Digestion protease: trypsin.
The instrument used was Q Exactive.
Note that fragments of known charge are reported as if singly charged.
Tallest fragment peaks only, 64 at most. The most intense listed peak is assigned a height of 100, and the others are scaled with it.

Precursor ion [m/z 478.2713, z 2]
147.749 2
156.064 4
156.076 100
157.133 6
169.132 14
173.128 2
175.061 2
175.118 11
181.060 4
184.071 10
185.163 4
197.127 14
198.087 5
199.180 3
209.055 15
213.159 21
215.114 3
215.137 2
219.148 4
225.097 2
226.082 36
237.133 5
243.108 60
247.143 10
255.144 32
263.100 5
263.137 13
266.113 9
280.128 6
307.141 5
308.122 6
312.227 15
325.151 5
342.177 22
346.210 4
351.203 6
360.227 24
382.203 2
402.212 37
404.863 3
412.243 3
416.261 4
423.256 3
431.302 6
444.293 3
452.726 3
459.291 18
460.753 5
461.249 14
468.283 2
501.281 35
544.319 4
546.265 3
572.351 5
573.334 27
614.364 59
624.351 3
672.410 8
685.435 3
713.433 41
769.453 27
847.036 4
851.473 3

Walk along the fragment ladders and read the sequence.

For the precursor at m/z 478.2713 in charge state 2+, the neutral mass is 954.528 Da.

In the y series, reading runs from the C-terminus and begins at water plus a proton (19.018):
y1 156.076: +137.058 = H
y2 255.144: +99.068 = V
y3 402.212: +147.068 = F
y4 501.281: +99.069 = V
y5 614.364: +113.083 = L/I
y6 713.433: +99.069 = V
Whole peptide (MH+) minus the last y ion: 242.10 = a mass that would fit N + Q

For the b series, read from the N-terminus and start from a proton (1.007):
b2 243.108: +242.101 = a mass that would fit N + Q
b3 342.177: +99.069 = V

That gives [242.101 Da]VLVFVH; these steps do not settle the rest. L stands for leucine or isoleucine, which have the same mass.

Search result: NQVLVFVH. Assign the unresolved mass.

The gap of 242.101 is NQ, calculated 242.102.
The whole peptide comes to 954.529 Da, against 954.528 measured.

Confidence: high
What each peak is: {"156.076": "y1", "255.144": "y2", "402.212": "y3", "501.281": "y4", "614.364": "y5", "713.433": "y6", "243.108": "b2", "342.177": "b3", "237.133": "y2-H2O", "225.097": "b2-H2O", "226.082": "b2-NH3", "325.151": "b3-NH3", "215.114": "a2", "185.163": "int VL-CO", "213.159": "int VL", "219.148": "int VF-CO", "247.143": "int VF", "312.227": "int VLV", "346.210": "int VFV", "360.227": "int LVF"}